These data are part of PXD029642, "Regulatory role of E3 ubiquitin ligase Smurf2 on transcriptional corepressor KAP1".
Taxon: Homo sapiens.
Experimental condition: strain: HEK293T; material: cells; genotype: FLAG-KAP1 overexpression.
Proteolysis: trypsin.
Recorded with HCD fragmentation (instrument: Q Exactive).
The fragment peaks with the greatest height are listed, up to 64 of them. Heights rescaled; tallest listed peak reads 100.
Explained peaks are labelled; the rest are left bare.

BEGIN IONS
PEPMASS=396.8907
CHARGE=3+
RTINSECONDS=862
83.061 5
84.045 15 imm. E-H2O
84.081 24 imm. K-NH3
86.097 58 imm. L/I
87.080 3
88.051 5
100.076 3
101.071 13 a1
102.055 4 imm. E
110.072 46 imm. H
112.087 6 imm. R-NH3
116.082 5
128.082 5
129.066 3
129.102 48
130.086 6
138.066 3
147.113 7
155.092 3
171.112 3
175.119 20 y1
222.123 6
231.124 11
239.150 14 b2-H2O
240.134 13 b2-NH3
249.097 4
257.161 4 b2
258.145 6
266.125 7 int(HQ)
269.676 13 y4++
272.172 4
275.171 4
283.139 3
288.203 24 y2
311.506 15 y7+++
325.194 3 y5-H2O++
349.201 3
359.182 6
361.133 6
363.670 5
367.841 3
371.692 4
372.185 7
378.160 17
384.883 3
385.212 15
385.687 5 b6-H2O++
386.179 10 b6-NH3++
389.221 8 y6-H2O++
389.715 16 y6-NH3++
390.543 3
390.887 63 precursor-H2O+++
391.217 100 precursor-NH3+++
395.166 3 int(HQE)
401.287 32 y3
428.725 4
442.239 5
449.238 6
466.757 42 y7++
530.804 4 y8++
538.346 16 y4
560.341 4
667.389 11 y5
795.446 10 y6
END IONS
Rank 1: QKHQEHILR (secure)
PTMs: none
Molecular formula: C51H85N19O14
Calculated monoisotopic mass: 1187.6523 Da
Error: -1.7 ppm
Share of listed intensity explained: 72%
Bonds covered: 8 of 8
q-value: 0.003
Organism: Homo sapiens
Observed mass: 1187.650 Da
Stretches of unproven order: none